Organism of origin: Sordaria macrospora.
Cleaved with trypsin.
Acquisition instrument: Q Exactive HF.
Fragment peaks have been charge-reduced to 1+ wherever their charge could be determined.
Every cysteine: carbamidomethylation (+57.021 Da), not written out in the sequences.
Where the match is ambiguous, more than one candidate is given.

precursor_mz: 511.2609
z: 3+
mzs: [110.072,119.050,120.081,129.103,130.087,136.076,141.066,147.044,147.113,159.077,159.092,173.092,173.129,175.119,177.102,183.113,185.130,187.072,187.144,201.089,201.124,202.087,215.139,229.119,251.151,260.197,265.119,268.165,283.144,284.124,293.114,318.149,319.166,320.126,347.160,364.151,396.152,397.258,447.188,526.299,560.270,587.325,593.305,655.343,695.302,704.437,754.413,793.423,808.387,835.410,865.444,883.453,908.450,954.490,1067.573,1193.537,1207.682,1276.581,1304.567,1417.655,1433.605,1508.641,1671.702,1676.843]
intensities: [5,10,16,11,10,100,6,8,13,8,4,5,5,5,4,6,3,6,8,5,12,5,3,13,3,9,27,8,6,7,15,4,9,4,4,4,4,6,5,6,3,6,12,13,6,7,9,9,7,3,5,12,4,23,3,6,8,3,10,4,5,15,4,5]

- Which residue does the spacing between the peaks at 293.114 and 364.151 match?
  The gap amounts to 71.037; the matching residue is alanine (A) at residue mass 71.037.

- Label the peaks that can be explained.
  147.113 = y1 +K, 260.197 = y2 +L, 397.258 = y3 +H, 526.299 = y4 +E, 655.343 = y5 +E, 754.413 = y6 +V, 883.453 = y7 +E, 954.490 = y8 +A, 1067.573 = y9 +I, 293.114 = b2 +YE, 364.151 = b3 +A, 129.103 = y1-H2O, 130.087 = y1-NH3, 319.166 = y5-H2O 2+, 865.444 = y7-H2O, 447.188 = b4-H2O, 560.270 = b5-H2O, 265.119 = a2, 173.092 = internal-AT, 185.130 = internal-IA, 187.144 = internal-TI-CO, 201.089 = internal-EA, 201.124 = internal-EV-CO, 215.139 = internal-TI, 229.119 = internal-EV, 251.151 = internal-HL, 396.152 = internal-EEH, 110.072 = Imm-H, 136.076 = Imm-Y

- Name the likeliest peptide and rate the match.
  YEATIAEVEEHLK, 99%

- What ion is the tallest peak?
  m/z 136.076 is assigned as Imm-Y, that is, the immonium ion of tyrosine.